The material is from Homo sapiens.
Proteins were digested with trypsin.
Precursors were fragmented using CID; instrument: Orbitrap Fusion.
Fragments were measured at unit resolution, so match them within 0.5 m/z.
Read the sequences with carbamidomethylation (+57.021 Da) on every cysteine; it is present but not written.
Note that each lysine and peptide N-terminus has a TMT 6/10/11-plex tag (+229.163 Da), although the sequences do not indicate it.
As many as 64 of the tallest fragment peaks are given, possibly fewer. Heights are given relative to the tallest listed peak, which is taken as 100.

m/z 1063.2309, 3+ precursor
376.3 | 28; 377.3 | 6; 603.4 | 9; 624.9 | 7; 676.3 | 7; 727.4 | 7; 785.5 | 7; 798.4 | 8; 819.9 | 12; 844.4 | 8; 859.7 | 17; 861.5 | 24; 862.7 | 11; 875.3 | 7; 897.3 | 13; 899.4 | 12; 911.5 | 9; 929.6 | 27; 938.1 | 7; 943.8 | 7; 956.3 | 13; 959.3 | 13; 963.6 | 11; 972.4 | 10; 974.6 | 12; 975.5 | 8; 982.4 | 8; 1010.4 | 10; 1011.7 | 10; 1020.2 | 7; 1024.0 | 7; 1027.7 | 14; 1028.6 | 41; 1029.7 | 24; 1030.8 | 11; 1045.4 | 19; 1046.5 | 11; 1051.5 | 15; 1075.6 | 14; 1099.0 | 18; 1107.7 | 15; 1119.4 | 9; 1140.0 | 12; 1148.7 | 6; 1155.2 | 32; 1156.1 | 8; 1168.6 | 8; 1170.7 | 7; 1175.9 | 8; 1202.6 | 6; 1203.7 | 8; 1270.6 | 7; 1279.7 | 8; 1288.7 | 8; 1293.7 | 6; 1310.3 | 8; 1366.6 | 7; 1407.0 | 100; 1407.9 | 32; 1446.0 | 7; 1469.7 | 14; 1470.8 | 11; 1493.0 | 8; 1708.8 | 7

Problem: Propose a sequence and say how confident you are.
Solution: DDVILNEPSADAPAALYQTIEENIK, probability 0.99

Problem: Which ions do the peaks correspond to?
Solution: 376.3 [y1]; 603.4 [y3]; 861.5 [y5]; 974.6 [y6]; 1075.6 [y7]; 1203.7 [y8]; 1366.6 [y9]; 785.5 [b5]; 899.4 [b6]; 1028.6 [b7]; 1469.7 [b12]; 1708.8 [b15]; 911.5 [b16²⁺]; 1107.7 [b19²⁺]; 1407.0 [b24²⁺]; 844.4 [y5-NH3]; 1010.4 [b7-H2O]; 1155.2 [b20-H2O²⁺]; 1099.0 [b19-H2O²⁺ or b19-NH3²⁺]; 377.3 [y1 13C]; 975.5 [y6 13C]; 1029.7 [b7 13C]; 1470.8 [b12 13C]